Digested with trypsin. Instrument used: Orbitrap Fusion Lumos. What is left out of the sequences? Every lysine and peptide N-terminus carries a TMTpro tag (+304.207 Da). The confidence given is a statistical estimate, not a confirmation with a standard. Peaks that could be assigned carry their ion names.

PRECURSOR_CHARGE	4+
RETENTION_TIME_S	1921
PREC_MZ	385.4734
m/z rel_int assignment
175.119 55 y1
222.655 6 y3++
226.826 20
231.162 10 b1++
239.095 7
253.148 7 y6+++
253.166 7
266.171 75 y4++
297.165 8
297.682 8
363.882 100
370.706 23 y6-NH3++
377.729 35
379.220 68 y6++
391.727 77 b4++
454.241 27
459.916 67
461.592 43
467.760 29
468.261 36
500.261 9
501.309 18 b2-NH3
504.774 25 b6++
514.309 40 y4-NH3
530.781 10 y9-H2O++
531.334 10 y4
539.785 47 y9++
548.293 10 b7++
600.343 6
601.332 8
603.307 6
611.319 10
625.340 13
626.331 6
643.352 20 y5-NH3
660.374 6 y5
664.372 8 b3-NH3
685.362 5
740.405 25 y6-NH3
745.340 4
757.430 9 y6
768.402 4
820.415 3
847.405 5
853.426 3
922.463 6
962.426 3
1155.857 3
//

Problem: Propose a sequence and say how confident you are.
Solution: RGYTPESIRR
Est. probability: 99%

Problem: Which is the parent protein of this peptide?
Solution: Glutamine--tRNA ligase (glnS, Q6MN89), residues 309 to 318.

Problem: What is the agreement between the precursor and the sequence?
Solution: The error is -0.3 ppm, given a calculated m/z of 385.4735.